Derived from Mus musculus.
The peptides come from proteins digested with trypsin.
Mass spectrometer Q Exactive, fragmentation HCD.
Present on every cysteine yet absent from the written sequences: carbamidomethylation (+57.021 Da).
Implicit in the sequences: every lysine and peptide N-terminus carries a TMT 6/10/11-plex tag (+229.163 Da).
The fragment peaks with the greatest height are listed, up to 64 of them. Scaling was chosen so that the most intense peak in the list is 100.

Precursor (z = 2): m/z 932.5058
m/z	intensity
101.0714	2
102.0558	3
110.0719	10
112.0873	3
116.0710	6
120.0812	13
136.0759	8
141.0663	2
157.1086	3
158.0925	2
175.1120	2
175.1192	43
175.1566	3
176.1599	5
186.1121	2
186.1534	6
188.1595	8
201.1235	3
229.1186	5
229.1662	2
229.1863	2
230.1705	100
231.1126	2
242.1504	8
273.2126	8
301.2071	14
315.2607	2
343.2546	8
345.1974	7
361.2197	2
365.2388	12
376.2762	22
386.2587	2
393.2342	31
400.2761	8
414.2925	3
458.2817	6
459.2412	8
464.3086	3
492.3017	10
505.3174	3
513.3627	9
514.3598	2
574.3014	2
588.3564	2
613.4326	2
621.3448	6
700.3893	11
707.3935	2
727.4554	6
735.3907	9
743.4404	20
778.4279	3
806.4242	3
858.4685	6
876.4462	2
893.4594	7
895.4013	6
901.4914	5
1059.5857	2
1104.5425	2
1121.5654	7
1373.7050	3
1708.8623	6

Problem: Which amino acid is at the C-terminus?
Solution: Arginine (R).

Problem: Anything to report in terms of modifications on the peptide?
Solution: No, nothing to report.

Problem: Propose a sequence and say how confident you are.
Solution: YVENASIDIQIVDR 0.99

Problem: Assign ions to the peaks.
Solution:
175.12 → y1+
743.44 → y6+
858.47 → y7+
393.23 → b1+
492.30 → b2+
621.34 → b3+
735.39 → b4+
806.42 → b5+
893.46 → b6+
1121.57 → b8+
157.11 → y1-H2O+
158.09 → y1-NH3+
1104.54 → b8-NH3+
365.24 → a1+
464.31 → a2+
707.39 → a4+
778.43 → a5+
101.07 → imm. Q
102.06 → imm. E
112.09 → imm. R-NH3
136.08 → imm. Y
230.17 → intact tag

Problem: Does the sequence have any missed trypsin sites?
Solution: Count: 0.